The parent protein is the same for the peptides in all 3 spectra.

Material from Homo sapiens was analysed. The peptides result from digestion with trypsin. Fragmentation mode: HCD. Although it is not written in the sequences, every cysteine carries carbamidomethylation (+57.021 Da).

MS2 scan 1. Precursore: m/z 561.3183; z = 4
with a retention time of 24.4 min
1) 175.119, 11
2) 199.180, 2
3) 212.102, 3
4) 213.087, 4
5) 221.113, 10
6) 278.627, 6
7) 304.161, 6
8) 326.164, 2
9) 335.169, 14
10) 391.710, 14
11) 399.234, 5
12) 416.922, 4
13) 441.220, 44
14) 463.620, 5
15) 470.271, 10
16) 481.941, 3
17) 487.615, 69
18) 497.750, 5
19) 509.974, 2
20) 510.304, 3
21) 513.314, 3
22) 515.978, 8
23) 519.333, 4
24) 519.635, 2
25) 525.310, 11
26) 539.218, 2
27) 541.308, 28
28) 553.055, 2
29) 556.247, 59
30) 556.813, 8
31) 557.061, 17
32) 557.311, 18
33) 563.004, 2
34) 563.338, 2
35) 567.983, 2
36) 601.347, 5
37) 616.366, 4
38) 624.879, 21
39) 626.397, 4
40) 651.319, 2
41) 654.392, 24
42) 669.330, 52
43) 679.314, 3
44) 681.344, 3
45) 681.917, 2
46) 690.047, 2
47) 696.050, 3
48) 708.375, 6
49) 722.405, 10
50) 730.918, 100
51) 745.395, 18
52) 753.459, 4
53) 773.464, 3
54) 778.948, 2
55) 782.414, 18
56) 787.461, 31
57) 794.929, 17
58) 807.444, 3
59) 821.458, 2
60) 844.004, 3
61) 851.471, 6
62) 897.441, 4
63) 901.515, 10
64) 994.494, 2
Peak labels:
y_1: 175.119
y_2: 304.161
y_3: 441.220
y_3++: 221.113
y_4: 556.247
y_4++: 278.627
y_5: 669.330
y_5++: 335.169
y_6: 782.414
y_6++: 391.710
y_7: 897.441
y_8: 994.494
y_8++: 497.750
y_11++: 681.344
y_12++: 745.395
y_13++: 794.929
y_14++: 851.471
y_14+++: 567.983
y_18+++: 696.050
b_3: 399.234
b_4: 470.271
b_5: 541.308
b_6: 654.392
b_7: 753.459
b_9++: 519.333
b_11++: 624.879
b_11+++: 416.922
b_13++: 730.918
b_13+++: 487.615
b_14++: 787.461
b_14+++: 525.310
b_15++: 844.004
b_15+++: 563.004
b_16++: 901.515
b_16+++: 601.347
b_18+++: 690.047
y_4-NH3: 539.218
y_5-H2O: 651.319
y_5-H2O++: 326.164
b_11-NH3++: 616.366
b_13-NH3++: 722.405
b_14-NH3++: 778.948
a_5: 513.314
a_6: 626.397
parent-H2O++++: 556.813
parent-NH3++++: 557.061
int(PN): 212.102
int(PD): 213.087
parent-NH3++++ isotope: 557.311
b_15+++ isotope: 563.338
Call: RLEAALVKRPNPDILDHER [very high, 99%]

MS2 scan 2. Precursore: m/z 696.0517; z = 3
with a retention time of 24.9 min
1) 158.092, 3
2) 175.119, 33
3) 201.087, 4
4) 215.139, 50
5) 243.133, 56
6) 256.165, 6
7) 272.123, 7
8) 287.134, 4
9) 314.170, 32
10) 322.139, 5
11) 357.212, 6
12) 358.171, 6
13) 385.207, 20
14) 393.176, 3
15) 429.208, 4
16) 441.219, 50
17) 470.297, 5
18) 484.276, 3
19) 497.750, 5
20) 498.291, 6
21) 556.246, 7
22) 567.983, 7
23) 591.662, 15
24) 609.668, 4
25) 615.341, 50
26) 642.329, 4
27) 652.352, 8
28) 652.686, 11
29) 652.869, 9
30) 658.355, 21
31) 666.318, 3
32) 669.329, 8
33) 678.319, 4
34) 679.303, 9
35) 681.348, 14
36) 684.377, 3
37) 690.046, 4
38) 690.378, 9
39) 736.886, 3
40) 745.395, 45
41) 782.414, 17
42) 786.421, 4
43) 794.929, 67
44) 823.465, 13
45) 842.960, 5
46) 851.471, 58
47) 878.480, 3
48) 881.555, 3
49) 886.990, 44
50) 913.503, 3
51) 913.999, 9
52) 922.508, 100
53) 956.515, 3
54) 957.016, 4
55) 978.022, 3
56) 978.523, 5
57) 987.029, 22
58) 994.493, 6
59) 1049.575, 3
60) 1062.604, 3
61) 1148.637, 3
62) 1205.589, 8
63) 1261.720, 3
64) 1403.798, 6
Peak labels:
y_1: 175.119
y_3: 441.219
y_4: 556.246
y_5: 669.329
y_6: 782.414
y_8: 994.493
y_8++: 497.750
y_10: 1205.589
y_11++: 681.348
y_12++: 745.395
y_13++: 794.929
y_14++: 851.471
y_15++: 886.990
y_15+++: 591.662
y_16++: 922.508
y_16+++: 615.341
y_17++: 987.029
y_17+++: 658.355
b_2: 243.133
b_3: 314.170
b_4: 385.207
b_5: 498.291
b_8: 881.555
b_12++: 652.869
b_15++: 823.465
b_17++: 956.515
y_1-NH3: 158.092
y_2-NH3: 287.134
y_12-NH3++: 736.886
y_13-NH3++: 786.421
y_14-NH3++: 842.960
y_15-NH3++: 878.480
y_16-H2O++: 913.503
y_16-NH3++: 913.999
y_17-H2O++: 978.022
y_17-NH3++: 978.523
a_2: 215.139
a_4: 357.212
a_5: 470.297
parent-H2O+++: 690.046
parent-NH3+++: 690.378
int(EA): 201.087
int(AAL): 256.165
int(EAA): 272.123
b_17++ isotope: 957.016
Call: LEAALVKRPNPDILDHER [very high, 99%]

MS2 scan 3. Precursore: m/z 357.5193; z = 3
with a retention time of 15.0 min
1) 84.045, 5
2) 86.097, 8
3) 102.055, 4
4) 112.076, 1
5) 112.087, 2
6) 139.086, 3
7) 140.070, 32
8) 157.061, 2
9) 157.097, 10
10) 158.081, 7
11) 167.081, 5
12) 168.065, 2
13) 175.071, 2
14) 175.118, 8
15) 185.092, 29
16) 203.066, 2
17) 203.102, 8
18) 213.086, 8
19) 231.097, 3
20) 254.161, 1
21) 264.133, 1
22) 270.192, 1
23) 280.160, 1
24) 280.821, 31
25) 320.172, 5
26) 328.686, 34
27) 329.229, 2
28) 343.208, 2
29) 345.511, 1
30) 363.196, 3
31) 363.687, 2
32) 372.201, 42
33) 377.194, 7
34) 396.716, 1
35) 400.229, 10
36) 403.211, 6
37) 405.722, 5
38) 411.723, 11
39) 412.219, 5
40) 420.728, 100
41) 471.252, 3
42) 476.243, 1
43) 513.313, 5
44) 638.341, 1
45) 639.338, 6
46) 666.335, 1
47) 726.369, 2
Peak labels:
y_1: 175.118
y_3: 403.211
y_4++: 280.160
y_5++: 328.686
y_6++: 372.201
y_7++: 420.728
y_7+++: 280.821
y_8++: 471.252
b_2: 231.097
y_5-NH3: 639.338
y_5-NH3++: 320.172
y_6-NH3: 726.369
y_6-H2O++: 363.196
y_6-NH3++: 363.687
y_7-H2O++: 411.723
y_7-NH3++: 412.219
b_2-H2O: 213.086
a_1: 102.055
a_2: 203.102
int(PS-CO): 157.097
int(PS-H2O): 167.081
int(PS): 185.092
int(PR): 254.161
int(PSPRPM): 666.335
immonium E-H2O: 84.045
immonium R-NH3: 112.087
Call: ETPSPRPMR [very high, 99%]

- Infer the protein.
  Serine/arginine repetitive matrix protein 2 (SRRM2, Q9UQ35).